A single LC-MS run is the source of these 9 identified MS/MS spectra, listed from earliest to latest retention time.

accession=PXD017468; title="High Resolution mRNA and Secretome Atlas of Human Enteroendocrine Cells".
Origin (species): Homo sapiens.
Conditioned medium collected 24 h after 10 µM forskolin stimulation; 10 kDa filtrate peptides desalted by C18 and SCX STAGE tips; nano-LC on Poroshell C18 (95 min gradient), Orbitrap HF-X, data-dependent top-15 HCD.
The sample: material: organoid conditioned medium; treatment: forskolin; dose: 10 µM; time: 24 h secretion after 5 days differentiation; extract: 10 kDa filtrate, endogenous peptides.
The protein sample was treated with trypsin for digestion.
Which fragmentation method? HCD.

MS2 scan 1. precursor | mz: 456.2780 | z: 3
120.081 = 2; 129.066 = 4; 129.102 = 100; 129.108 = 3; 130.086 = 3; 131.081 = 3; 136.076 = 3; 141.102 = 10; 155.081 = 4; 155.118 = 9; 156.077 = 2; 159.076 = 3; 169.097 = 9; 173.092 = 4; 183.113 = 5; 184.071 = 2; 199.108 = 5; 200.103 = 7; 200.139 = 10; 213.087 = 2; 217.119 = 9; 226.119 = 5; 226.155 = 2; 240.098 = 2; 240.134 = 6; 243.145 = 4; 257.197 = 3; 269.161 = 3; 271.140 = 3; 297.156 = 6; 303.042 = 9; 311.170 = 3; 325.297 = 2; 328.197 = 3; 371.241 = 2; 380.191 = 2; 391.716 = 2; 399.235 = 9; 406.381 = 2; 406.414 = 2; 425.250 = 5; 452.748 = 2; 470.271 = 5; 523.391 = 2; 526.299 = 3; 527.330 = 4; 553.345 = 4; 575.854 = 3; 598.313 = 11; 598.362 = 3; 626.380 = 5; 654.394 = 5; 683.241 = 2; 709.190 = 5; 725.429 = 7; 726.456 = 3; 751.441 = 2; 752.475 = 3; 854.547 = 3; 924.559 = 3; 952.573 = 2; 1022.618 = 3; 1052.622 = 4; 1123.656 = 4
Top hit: AGAAKAKKPAGATPK
Confidence: 90%
Not ruled out: n/a
Matched peaks: y1-H2O 129.102, b5 399.235, b3 200.103, b6 470.271, b2 129.066, a4 243.145, b13 1123.656, y6-H2O 526.299, b4 271.140, b8 726.456, b12 1022.618, y12-NH3 2+ 575.854, b7 598.362, y1-NH3 130.086, y2-H2O 226.155, a5 371.241, y8-H2O 751.441

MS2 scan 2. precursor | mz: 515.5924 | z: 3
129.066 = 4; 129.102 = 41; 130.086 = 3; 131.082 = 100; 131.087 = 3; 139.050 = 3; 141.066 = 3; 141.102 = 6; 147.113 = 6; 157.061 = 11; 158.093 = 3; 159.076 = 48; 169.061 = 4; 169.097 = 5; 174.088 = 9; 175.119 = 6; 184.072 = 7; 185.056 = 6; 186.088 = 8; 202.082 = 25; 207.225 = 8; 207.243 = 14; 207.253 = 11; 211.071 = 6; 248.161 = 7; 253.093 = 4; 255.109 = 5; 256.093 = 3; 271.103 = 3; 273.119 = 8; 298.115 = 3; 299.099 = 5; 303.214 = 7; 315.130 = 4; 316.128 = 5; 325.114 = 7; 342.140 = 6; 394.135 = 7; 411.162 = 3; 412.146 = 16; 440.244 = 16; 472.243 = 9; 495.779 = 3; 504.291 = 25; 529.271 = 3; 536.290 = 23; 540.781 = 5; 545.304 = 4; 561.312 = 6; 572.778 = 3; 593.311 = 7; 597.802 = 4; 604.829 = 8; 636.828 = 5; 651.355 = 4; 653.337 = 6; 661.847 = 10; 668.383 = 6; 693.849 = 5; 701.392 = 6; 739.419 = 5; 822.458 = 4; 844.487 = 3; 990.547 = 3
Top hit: SANSNPAM[Oxidation]APRERK
Confidence: 90%
Not ruled out: n/a
Matched peaks: a2 131.082, b2 159.076, y1-H2O 129.102, y9-CH4SO 2+ 504.291, y9 2+ 536.290, y12-CH4SO 2+ 661.847, b3 273.119, y11-CH4SO 2+ 604.829, y10 2+ 593.311, y2 303.214, y5-NH3 668.383, y1 147.113, y10-CH4SO 2+ 561.312, b4-H2O 342.140, y12 2+ 693.849, y11 2+ 636.828, b3-H2O 255.109, y6-NH3 739.419, y1-NH3 130.086, b2-H2O 141.066, b3-NH3 256.093

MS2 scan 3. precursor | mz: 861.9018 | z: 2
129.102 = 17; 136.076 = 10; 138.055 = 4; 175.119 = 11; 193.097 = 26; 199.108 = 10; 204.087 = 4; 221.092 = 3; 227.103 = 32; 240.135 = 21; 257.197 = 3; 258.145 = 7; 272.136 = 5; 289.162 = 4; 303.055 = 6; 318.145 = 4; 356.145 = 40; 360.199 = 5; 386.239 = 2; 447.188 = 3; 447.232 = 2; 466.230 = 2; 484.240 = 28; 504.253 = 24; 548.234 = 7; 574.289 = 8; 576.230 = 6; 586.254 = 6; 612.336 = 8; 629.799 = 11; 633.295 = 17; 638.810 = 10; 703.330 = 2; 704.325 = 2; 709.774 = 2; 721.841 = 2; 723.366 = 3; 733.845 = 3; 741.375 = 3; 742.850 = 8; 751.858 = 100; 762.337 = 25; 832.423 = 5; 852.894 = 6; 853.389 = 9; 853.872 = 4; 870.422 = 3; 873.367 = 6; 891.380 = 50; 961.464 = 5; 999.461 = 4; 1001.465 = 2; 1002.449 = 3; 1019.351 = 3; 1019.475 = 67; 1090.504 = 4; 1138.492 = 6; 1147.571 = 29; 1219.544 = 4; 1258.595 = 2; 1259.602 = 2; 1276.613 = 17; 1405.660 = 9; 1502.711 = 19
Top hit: GYPEEKKEEEGSANR
Confidence: 99%
Not ruled out: n/a
Matched peaks: y13 2+ 751.858, y9 1019.475, y8 891.380, int PEE 356.145, int PE 227.103, y10 1147.571, int PEEK 484.240, a2 193.097, y7 762.337, y5 504.253, int EK-H2O 240.135, y13 1502.711, y6 633.295, y11 1276.613, y1 175.119, y11-H2O 2+ 629.799, int PE-CO 199.108, imm(Y) 136.076, y11 2+ 638.810, parent-NH3 2+ 853.389, y12 1405.660, y13-H2O 2+ 742.850, y10 2+ 574.289, int PEEKK 612.336, a5 548.234, int EK 258.145, parent-H2O 2+ 852.894, b5 576.230, y8-H2O 873.367, b8 961.464, y2-NH3 272.136, b7 832.423, y3 360.199, y2 289.162, b9 1090.504, b10 1219.544, b3 318.145, int KK 257.197, b4 447.188, int PEEKKE 741.375, y9-NH3 1002.449, b2 221.092, y11-H2O 13C 1259.602, y12 2+ 703.330, y9-H2O 1001.465, y11-H2O 1258.595, b6 704.325, int EKK 386.239, y4 447.232

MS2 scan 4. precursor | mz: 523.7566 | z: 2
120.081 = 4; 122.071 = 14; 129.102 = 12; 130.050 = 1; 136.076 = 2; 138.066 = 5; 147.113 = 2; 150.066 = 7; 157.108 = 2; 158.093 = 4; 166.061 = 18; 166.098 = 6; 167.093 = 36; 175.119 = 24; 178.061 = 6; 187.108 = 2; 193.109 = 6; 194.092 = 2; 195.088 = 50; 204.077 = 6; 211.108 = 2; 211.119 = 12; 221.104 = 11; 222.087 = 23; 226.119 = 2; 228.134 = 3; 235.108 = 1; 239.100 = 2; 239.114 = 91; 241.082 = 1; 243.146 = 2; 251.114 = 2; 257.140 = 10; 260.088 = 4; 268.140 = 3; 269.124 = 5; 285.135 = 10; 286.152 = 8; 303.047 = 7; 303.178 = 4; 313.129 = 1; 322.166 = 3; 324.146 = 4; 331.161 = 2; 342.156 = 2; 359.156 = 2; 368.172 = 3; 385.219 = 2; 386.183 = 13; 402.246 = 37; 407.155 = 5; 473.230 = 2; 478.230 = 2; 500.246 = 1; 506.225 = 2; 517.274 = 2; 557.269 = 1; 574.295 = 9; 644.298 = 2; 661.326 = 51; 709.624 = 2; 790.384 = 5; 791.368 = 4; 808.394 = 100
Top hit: THFSGDVQR
Confidence: 99%
Not ruled out: n/a
Matched peaks: y7 808.394, b2 239.114, y6 661.326, y3 402.246, y1 175.119, b3 386.183, a2 211.119, b2-H2O 221.104, int HF-CO 257.140, int HF 285.135, y5 574.295, y2-NH3 286.152, int FSGD 407.155, y7-H2O 790.384, imm(F) 120.081, y7-NH3 791.368, y1-NH3 158.093, int SGD 260.088, y2 303.178, b3-H2O 368.172, int VQ 228.134, int SGDV 359.156, y3-NH3 385.219, y1-H2O 157.108, y4 517.274, y8 2+ 473.230, y6-NH3 644.298, y4-NH3 500.246, int FS 235.108, y5-NH3 557.269

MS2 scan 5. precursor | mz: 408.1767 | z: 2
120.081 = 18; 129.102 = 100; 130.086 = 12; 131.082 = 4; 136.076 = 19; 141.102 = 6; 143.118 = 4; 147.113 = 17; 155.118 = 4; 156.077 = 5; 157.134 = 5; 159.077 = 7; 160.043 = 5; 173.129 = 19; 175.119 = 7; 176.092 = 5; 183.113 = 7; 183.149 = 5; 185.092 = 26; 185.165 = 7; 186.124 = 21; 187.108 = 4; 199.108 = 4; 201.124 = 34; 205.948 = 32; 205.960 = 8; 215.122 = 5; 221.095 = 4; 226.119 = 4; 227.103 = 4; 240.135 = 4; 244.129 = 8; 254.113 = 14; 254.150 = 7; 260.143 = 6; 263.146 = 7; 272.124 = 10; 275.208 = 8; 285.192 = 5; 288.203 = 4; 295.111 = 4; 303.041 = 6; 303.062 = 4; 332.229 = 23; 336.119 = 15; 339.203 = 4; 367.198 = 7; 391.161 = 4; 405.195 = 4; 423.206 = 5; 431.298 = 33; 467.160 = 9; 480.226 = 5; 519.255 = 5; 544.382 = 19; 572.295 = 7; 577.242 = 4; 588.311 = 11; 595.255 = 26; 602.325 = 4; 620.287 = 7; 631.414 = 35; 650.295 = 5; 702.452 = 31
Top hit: KMYGDMA
Confidence: 85%
Not ruled out: n/a
Matched peaks: b5 595.255, imm(Y) 136.076, y3 336.119, b2 260.143, b4 480.226, b3 423.206, b3-H2O 405.195, y2 221.095, b5-H2O 577.242

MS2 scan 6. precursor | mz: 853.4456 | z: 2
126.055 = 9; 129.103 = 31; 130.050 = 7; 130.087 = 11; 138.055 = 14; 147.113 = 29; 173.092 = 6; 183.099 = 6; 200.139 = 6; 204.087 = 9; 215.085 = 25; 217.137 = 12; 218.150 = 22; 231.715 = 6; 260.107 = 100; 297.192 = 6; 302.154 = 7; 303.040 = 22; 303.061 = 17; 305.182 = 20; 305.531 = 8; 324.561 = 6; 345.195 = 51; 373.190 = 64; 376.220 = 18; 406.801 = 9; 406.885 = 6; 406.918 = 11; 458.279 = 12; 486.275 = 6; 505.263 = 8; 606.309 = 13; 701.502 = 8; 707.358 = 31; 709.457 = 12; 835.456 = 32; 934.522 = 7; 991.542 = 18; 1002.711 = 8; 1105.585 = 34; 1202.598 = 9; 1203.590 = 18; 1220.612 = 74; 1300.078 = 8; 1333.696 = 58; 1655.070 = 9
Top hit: AGMIIDNGVKTTEASAK
Confidence: 99%
Not ruled out: n/a
Matched peaks: b3 260.107, y12 1220.612, b4 373.190, y13 1333.696, a4 345.195, y11 1105.585, y8 835.456, y1-H2O 129.103, y7 707.358, y1 147.113, y2 218.150, y3 305.182, y12-NH3 1203.590, y10 991.542, y4 376.220, y6 606.309, a5 458.279, y1-NH3 130.087, y12-H2O 1202.598, y5 505.263, y9 934.522, int GMI 302.154, b5 486.275, y2-H2O 200.139

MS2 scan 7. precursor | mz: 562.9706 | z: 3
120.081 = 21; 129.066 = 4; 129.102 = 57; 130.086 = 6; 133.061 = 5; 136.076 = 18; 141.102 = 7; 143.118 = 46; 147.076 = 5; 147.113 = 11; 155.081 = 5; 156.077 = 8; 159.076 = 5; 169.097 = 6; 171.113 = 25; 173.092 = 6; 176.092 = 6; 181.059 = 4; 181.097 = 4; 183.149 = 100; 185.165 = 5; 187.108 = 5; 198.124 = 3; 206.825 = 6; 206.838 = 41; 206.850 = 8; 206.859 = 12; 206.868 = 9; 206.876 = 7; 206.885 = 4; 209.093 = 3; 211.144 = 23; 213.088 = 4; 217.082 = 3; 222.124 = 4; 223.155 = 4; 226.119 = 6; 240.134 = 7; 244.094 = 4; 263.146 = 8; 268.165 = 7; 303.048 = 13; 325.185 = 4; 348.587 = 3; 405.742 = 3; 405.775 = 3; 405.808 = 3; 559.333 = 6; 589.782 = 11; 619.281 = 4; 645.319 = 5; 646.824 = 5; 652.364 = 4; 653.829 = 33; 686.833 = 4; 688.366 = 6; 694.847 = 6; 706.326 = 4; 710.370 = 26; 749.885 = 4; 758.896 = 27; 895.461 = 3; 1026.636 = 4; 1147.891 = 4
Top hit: VAPLGEEFREGARQK
Confidence: 90%
Not ruled out: n/a
Matched peaks: y1-H2O 129.102, a2 143.118, y11 2+ 653.829, y13 2+ 758.896, y12 2+ 710.370, b2 171.113, imm(F) 120.081, y1 147.113, b3 268.165, y1-NH3 130.086, y5 559.333, y11-NH3 2+ 645.319, y13-H2O 2+ 749.885

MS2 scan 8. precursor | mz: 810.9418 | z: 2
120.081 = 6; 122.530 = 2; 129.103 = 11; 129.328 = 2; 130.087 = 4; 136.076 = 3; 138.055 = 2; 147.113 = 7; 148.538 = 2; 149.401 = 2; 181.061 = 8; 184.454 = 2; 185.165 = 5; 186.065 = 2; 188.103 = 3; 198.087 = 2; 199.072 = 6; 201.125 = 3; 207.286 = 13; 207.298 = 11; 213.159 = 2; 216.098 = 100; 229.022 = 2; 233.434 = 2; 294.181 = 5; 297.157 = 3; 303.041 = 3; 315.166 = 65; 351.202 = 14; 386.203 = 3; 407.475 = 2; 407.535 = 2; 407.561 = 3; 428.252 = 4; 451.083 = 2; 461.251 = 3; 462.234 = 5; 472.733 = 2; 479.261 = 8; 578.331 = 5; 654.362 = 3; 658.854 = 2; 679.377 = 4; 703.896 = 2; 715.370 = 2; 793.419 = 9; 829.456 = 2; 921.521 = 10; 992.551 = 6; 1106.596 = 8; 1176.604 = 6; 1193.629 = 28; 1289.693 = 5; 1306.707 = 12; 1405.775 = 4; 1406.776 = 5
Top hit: SQVISNAKNTVQGFK
Confidence: 99%
Not ruled out: n/a
Matched peaks: b2 216.098, b3 315.166, y11 1193.629, y3 351.202, y12 1306.707, y1-H2O 129.103, y8 921.521, y7 793.419, y10 1106.596, y4 479.261, y1 147.113, y11-NH3 1176.604, b2-NH3 199.072, y9 992.551, imm(F) 120.081, y2 294.181, y12-NH3 1289.693, y13 13C 1406.776, int VI-CO 185.165, y5 578.331, y4-NH3 462.234, b4 428.252, y13 1405.775, y6 679.377, y1-NH3 130.087, int ISNA 386.203, y4-H2O 461.251, b3-H2O 297.157, a2 188.103, int IS 201.125, b2-H2O 198.087, int VI 213.159

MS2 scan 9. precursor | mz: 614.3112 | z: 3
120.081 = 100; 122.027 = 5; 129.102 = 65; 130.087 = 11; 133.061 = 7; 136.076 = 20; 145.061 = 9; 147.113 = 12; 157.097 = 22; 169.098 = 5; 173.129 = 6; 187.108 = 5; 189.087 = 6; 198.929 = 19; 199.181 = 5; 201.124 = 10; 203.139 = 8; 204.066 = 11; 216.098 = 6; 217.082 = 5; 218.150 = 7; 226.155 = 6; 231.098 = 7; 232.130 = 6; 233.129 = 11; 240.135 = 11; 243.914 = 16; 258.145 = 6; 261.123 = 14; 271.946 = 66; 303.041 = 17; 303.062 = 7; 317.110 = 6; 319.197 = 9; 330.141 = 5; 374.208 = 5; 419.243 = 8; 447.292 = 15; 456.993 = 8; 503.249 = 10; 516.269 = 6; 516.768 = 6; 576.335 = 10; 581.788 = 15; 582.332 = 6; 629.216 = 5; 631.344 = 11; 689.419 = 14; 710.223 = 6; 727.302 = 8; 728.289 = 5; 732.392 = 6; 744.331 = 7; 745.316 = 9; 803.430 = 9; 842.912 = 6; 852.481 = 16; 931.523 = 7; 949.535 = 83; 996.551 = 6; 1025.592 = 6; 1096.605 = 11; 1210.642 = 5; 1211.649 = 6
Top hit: VGSGDTNNFPYLEKTAK
Confidence: 99%
Not ruled out: n/a
Matched peaks: imm(F) 120.081, y8 949.535, a2 129.102, b2 157.097, imm(Y) 136.076, y7 852.481, y4 447.292, y6 689.419, int PY 261.123, y1 147.113, int PYLEK 631.344, int EK-H2O 240.135, int PY-CO 233.129, y9 1096.605, y1-NH3 130.087, y5 576.335, y2-NH3 201.124, int PYLE 503.249, y3 319.197, int GS 145.061, b8 745.316, b8-H2O 727.302, y2 218.150, y8-H2O 931.523, int GSGD 317.110, int PYLEKT 732.392, int TN 216.098, int DT-CO 189.087, int EK 258.145, y10 13C 1211.649, y15 2+ 842.912, y10 1210.642, int PYL 374.208, b8-NH3 728.289, int DT 217.082, int TNN 330.141